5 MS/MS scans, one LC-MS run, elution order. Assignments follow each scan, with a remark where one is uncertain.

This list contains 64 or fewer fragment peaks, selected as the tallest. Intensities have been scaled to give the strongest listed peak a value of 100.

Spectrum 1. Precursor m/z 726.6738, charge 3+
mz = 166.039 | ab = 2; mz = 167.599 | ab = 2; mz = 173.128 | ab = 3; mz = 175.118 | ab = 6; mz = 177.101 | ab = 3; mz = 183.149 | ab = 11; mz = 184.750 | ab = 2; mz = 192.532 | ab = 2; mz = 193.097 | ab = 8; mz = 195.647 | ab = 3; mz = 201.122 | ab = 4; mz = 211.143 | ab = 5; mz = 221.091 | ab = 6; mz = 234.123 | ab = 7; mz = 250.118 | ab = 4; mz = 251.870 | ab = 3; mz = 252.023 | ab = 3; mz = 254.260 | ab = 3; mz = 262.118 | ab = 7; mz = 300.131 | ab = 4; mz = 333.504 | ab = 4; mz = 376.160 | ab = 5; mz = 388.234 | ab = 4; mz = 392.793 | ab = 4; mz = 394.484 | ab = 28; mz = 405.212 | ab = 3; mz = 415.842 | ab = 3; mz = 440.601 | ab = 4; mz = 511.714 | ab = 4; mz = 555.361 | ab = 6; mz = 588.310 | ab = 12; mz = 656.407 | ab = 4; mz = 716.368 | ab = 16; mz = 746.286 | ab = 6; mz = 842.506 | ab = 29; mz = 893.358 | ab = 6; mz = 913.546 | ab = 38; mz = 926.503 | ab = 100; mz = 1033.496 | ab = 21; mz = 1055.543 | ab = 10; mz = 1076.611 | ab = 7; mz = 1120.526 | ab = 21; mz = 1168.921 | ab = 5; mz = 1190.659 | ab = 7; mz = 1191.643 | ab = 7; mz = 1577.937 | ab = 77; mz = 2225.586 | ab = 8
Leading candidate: [Carbamidomethyl]-NQNTC[Carbamidomethyl]AFMVEPIQGEAGVR (0.40); alternatively something else (0.60)
Ion assignments: 175.118 (y1) | 300.131 (b2) | 588.310 (y6) | 716.368 (y7) | 746.286 (b6) | 893.358 (b7) | 926.503 (y9) | 1055.543 (y10)

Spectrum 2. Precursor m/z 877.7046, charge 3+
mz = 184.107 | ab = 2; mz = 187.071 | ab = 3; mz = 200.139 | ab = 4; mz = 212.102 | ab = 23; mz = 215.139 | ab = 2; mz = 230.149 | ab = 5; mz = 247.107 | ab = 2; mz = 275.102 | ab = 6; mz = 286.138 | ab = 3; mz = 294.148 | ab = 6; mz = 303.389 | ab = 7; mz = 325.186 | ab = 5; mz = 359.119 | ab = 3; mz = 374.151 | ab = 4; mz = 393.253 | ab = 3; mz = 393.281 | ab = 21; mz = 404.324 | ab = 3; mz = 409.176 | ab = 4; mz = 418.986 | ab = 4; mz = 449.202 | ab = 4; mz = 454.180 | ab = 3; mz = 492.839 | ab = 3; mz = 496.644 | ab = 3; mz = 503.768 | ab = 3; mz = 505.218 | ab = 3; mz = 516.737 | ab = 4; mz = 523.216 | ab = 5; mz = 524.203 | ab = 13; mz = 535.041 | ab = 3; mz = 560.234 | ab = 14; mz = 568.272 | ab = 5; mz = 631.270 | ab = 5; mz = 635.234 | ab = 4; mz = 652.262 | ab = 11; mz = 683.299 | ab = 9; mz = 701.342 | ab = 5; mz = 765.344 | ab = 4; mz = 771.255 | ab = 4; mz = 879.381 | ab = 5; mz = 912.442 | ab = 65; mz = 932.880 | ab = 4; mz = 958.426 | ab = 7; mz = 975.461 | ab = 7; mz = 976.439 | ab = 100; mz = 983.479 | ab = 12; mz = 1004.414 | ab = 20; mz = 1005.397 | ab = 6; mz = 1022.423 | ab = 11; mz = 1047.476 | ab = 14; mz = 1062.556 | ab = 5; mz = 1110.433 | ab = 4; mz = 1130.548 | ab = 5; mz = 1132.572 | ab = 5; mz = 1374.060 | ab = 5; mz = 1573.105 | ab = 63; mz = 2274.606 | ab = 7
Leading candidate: EYGLDAC[Carbamidomethyl]NVGDEGGFAPNIQDN[Deamidated]M[Oxidation]K (0.90)
Precursor error: +0.7 ppm; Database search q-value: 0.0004; Residues whose order the peaks leave open: E1-V9, G10-F15, M23-K24
Ion assignments: 184.107 (PN-CO internal) | 187.071 (DA internal) | 212.102 (PN internal) | 230.149 (y2-CH4SO) | 275.102 (b2-H2O) | 286.138 (GLD internal) | 294.148 (y2) | 325.186 (PNI internal) | 359.119 (QDN[Deamidated] internal) | 374.151 (C[Carbamidomethyl]NV internal) | 409.176 (y3) | 449.202 (YGLD internal) | 524.203 (y4) | 560.234 (b5-H2O) | 568.272 (PNIQD internal) | 631.270 (b6-H2O) | 635.234 (y5-NH3) | 652.262 (y5) | 683.299 (PNIQDN[Deamidated] internal) | 701.342 (y6-CH4SO) | 765.344 (y6) | 879.381 (y7) | 912.442 (y8-CH4SO) | 958.426 (y8-H2O) | 976.439 (y8) | 983.479 (y9-CH4SO) | 1004.414 (b9-H2O) | 1005.397 (b9-NH3) | 1022.423 (b9) | 1047.476 (y9) | 1130.548 (y10-CH4SO)

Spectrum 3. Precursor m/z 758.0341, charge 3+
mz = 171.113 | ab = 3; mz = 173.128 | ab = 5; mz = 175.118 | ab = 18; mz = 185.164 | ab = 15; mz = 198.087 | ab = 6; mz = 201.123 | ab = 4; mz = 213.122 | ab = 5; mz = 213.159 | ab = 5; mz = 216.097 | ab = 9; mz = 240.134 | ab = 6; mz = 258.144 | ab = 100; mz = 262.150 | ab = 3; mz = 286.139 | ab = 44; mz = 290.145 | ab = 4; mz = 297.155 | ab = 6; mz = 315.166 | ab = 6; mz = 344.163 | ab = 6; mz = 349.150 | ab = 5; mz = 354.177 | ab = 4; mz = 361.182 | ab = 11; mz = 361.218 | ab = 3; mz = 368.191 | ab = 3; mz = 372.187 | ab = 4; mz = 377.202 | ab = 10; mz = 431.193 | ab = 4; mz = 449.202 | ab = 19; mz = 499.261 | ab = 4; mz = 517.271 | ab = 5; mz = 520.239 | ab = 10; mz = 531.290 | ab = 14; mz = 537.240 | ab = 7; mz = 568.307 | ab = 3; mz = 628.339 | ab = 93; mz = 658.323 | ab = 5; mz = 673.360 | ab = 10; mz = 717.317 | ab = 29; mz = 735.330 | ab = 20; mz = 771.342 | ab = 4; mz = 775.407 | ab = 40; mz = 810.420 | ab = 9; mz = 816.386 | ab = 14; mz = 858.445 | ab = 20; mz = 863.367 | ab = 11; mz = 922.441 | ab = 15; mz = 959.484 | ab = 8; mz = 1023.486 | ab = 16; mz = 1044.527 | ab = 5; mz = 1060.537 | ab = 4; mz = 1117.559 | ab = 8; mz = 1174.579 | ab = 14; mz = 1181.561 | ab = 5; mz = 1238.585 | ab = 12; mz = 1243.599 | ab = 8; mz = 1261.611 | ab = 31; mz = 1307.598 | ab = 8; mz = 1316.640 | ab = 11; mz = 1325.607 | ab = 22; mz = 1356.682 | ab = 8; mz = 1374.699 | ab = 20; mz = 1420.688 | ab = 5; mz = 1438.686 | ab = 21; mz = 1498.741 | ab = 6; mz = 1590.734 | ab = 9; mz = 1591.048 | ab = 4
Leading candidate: [Carbamidomethyl]-DLYANTVLSGGTTM[Oxidation]FPGIADR (0.70); alternatively something else (0.30)
Ion assignments: 171.113 (GI internal) | 173.128 (TV-CO internal) | 175.118 (y1) | 185.164 (VL-CO internal) | 198.087 (NT-H2O internal) | 201.123 (TV internal) | 213.159 (VL internal) | 216.097 (NT internal) | 258.144 (a2) | 286.139 (b2) | 290.145 (y2) | 297.155 (NTV-H2O internal) | 315.166 (NTV internal) | 349.150 (YAN internal) | 361.182 (y3) | 431.193 (b3-H2O) | 449.202 (b3) | 520.239 (b4) | 531.290 (y5) | 628.339 (y6) | 717.317 (b6-H2O) | 735.330 (b6) | 775.407 (y7) | 816.386 (b7-H2O) | 858.445 (y8-CH4SO) | 922.441 (y8) | 1023.486 (y9) | 1060.537 (y10-CH4SO) | 1117.559 (y11-CH4SO) | 1174.579 (y12-CH4SO) | 1181.561 (y11) | 1238.585 (y12) | 1261.611 (y13-CH4SO) | 1307.598 (y13-H2O) | 1325.607 (y13) | 1374.699 (y14-CH4SO) | 1420.688 (y14-H2O) | 1438.686 (y14)

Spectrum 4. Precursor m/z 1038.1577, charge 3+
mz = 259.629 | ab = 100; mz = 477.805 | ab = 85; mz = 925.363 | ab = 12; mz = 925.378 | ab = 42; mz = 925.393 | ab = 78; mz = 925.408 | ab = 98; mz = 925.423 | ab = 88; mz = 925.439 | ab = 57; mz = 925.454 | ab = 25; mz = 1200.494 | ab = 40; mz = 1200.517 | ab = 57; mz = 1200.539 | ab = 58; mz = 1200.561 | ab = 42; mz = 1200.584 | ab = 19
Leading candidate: unidentified

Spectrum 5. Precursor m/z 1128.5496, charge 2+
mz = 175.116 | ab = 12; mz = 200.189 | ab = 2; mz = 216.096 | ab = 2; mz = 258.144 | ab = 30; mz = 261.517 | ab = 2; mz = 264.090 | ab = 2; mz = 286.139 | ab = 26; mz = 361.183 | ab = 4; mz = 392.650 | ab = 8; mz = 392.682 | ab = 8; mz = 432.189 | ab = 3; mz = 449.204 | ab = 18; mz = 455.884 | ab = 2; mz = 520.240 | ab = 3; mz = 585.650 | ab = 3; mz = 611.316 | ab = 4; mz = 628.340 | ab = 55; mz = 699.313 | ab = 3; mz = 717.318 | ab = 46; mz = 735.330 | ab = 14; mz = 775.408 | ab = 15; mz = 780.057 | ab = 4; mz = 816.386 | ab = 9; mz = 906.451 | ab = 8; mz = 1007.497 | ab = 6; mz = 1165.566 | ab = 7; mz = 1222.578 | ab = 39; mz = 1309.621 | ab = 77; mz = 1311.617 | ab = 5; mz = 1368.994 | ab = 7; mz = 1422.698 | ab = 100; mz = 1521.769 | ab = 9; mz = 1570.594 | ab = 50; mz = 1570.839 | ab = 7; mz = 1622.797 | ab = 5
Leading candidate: [Carbamidomethyl]-DLYANTVLSGGTTMFPGIADR (0.65); alternatively D[Carbamidomethyl]LYANTVLSGGTTMFPGIADR (0.05); alternatively something else (0.30)
Positional isomers that this scan does not fully resolve.
Ion assignments (best match): 175.116 (y1) | 216.096 (NT internal) | 258.144 (a2) | 286.139 (b2) | 361.183 (y3) | 449.204 (b3) | 520.240 (b4) | 611.316 (y6-NH3) | 628.340 (y6) | 717.318 (b6-H2O) | 735.330 (b6) | 775.408 (y7) | 816.386 (b7-H2O) | 906.451 (y8) | 1007.497 (y9) | 1165.566 (y11) | 1222.578 (y12) | 1309.621 (y13) | 1422.698 (y14) | 1521.769 (y15)

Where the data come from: The sample was sourced from Schistosoma mansoni. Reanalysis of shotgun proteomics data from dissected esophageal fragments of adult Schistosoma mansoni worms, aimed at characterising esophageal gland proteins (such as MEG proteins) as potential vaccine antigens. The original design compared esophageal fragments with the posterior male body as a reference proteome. Sample details: material: esophageal fragment of adult worm; time: adult, 45 days after mouse infection. Proteolytic enzyme: trypsin. Data acquired on Q Exactive HF.